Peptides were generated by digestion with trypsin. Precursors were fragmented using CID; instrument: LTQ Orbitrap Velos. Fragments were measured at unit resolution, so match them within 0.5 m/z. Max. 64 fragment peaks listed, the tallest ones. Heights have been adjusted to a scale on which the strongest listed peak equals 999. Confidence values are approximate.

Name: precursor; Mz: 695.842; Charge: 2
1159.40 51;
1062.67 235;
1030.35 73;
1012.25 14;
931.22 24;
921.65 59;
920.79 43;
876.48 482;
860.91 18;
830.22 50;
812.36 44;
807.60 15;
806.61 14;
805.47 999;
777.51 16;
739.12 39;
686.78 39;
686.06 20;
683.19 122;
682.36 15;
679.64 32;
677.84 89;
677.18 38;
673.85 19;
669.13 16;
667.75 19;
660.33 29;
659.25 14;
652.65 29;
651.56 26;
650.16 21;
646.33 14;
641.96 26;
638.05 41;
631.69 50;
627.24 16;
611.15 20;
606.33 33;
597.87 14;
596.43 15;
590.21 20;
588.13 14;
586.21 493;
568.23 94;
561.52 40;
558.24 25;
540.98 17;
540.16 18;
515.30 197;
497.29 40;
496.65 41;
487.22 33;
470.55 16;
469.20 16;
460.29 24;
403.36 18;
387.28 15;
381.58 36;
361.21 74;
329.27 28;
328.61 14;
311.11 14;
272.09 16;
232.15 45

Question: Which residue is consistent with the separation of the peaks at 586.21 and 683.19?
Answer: They sit 96.98 apart, and that matches proline (P) (residue mass 97.05).

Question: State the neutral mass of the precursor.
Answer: It comes to 1389.669 Da, via (m/z − 1.00728) × 2.

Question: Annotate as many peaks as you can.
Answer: 232.15 [y2+], 361.21 [y3+], 460.29 [y4+], 805.47 [y7+], 876.48 [y8+], 1062.67 [y9+], 329.27 [b4+], 515.30 [b5+], 586.21 [b6+], 683.19 [b7+], 830.22 [b8+], 1030.35 [b10+], 1159.40 [b11+], 497.29 [b5-H2O+], 568.23 [b6-H2O+], 812.36 [b8-H2O+], 487.22 [a5+], 558.24 [a6+], 806.61 [y7+ isotope]

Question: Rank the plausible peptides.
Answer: GAAEWAPFTVEGR
Confidence in the match: 99%
Lower-ranked matches: none close

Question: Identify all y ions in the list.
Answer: y2, y3, y4, y7, y8 and y9.

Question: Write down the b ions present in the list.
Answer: b4, b5, b6, b7, b8, b10 and b11.

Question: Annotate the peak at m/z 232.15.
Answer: The identity of the m/z 232.15 peak is y2+: the last 2 residues (GR), charge 1+.